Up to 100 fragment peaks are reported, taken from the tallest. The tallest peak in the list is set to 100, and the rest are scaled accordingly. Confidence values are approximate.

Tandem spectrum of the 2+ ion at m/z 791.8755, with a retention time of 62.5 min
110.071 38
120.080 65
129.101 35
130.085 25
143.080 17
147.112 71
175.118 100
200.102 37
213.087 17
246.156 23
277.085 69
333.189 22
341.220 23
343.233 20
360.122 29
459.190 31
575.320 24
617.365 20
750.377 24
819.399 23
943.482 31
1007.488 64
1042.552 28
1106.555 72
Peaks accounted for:
175.118	y1
575.320	y5
819.399	y7
1007.488	y9
1106.555	y10
277.085	b2
943.482	y9-CH4SO
1042.552	y10-CH4SO
213.087	b2-CH4SO
360.122	b3-H2O
459.190	b4-H2O
Call: M[Oxidation]ETVVTSPM[Oxidation]EGTIR (prob. 90%)
Modifications: oxidation on M1 and oxidation on M9
Theoretical neutral mass: 1581.7378 Da
Mass error: -0.9 ppm
Explained intensity: 54%
Bond coverage: 6 of 13
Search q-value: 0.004
Measured neutral mass: 1581.736 Da
Stretches of unproven order: M1-E2, T3-V4, T6-S7, P8-M9, E10-I13

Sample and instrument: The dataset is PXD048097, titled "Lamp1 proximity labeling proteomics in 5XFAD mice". Organism: Mus musculus. The sample: treatment: proximity labeling with Lamp1 bait. The digesting enzyme was trypsin. How were the spectra acquired? On Q Exactive, using HCD.